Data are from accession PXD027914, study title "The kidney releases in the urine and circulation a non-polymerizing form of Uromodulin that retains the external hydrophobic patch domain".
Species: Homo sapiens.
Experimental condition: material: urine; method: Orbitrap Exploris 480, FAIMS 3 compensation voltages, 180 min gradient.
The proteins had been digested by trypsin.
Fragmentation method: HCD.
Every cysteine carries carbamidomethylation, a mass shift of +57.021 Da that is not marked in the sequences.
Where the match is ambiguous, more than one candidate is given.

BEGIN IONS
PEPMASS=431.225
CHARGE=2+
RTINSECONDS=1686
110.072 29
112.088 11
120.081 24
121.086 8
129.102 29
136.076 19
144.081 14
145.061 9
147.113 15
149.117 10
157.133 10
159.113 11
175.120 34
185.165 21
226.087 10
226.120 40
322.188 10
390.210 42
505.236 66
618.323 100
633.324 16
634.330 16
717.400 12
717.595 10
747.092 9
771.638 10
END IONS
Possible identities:
1. GSVIDQSR | 0.99
Elemental formula: C34H60N12O14
Backbone bonds with an ion: 5 of 7
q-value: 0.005
Protein: Uromodulin (UMOD, P07911)
Residues: 590-597
Measured neutral mass: 860.435 Da
Residues whose order the peaks leave open: G1-S2, Q6-S7
Labelled peaks:
immonium R-NH3 112.088
b2 145.061
y1 175.120
b3-H2O 226.120
y3 390.210
y4 505.236
y5 618.323
y6 717.400